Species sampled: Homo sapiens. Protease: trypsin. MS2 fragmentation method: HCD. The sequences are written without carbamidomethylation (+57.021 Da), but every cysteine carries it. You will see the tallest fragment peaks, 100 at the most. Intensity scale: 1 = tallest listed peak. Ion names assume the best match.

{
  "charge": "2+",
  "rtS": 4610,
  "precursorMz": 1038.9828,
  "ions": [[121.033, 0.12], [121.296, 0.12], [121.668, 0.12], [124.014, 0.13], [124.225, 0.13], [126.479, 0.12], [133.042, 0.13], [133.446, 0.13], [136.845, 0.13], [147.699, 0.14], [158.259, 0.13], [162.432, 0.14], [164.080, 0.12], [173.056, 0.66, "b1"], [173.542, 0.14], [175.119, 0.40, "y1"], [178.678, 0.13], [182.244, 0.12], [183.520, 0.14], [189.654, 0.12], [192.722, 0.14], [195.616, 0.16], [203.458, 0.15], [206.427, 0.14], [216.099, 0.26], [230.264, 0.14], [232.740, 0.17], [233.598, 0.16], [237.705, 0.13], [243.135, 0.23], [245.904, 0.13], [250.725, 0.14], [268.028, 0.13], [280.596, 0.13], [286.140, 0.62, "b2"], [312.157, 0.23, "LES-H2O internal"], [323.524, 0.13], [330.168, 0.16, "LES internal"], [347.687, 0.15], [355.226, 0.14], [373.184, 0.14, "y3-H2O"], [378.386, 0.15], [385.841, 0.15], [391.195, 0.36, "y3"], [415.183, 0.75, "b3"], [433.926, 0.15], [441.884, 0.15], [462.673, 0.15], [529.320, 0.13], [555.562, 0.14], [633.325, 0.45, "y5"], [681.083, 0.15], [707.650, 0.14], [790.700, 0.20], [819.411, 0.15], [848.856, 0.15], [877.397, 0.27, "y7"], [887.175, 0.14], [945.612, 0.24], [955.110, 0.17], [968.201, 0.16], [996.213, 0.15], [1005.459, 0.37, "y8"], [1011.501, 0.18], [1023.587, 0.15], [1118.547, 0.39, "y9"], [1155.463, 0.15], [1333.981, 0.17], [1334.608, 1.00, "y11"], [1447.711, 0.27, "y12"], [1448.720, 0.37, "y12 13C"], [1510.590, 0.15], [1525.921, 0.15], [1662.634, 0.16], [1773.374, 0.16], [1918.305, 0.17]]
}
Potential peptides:
* (carb)-ELESQISELQEDLESER [secure, 99%]
Mods: carbamylation on the N-terminus
Monoisotopic mass: 2075.9495 Da
Precursor error: +0.8 ppm
Matched intensity: 42%
Protein's organism: Homo sapiens
Precursor neutral mass: 2075.951 Da
Residues whose order the peaks leave open: S4-Q5, S7-E8, E11-D12, L13-E14, S15-E16